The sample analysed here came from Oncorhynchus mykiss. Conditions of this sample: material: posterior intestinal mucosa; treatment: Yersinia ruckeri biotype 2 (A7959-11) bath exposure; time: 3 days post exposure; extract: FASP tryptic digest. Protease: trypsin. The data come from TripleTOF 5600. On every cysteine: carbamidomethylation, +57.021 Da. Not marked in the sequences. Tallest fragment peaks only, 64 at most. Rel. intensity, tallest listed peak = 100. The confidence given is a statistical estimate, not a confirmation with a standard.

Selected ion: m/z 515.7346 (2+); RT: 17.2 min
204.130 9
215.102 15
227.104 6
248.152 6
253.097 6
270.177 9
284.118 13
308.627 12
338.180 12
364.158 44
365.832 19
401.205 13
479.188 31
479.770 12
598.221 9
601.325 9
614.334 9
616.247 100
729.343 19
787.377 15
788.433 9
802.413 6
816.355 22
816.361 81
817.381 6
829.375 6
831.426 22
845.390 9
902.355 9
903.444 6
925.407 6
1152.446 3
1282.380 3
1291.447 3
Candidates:
#1 DVSIHDCGK: firm, 99%
Molecular formula: C41H67N13O16S
Calculated monoisotopic mass: 1029.4549 Da
Precursor error: -0.3 ppm
Bond coverage: 3 of 8
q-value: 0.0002
Protein's organism: Oncorhynchus mykiss
Residues whose order the peaks leave open: D1-V2, S3-I4, D6-K9
Annotated peaks: 215.102 -> b2+, 308.627 -> y5++, 338.180 -> int SIH, 479.188 -> y4+, 616.247 -> y5+, 816.361 -> y7+